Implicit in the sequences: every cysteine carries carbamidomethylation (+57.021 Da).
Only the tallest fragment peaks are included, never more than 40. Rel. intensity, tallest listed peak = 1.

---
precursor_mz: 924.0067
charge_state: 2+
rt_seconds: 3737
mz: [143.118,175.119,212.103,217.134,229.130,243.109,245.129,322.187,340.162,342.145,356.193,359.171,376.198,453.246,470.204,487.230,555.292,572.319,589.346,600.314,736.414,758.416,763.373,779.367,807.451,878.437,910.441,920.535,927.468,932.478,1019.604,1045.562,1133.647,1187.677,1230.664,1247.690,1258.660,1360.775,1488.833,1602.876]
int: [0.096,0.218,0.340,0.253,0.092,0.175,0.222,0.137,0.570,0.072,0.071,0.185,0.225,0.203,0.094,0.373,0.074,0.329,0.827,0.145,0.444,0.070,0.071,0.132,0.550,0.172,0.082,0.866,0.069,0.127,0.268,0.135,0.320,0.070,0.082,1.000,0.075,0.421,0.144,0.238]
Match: FPNQINNVLAFPGIFR (very strong)
Mods: none
Formula: C88H131N23O21
Monoisotopic mass: 1845.9890 Da
Precursor error: +5.3 ppm
Share of listed intensity explained: 87%
Bond coverage: 12 of 15
Precursor neutral mass: 1845.999 Da
Cleavage: one end was not made by the enzyme
Residues whose order the peaks leave open: F1-P2, P12-I14
What each peak is: y1 (175.12); y2 (322.19); y5 (589.35); y6 (736.41); y7 (807.45); y8 (920.54); y9 (1019.60); y10 (1133.65); y11 (1247.69); y12 (1360.78); y13 (1488.83); y14 (1602.88); b2 (245.13); b3 (359.17); b4 (487.23); b5 (600.31); b8 (927.47); b11 (1258.66); y5-NH3 (572.32); y11-NH3 (1230.66); b3-NH3 (342.15); b4-NH3 (470.20); b8-NH3 (910.44); a2 (217.13); internal PN (212.10); internal NQ (243.11); internal PNQ (340.16); internal NQI (356.19); internal PNQI (453.25)

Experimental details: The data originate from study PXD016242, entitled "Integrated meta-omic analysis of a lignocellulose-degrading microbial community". The digestion used trypsin. Instrument and fragmentation method: Q Exactive, HCD.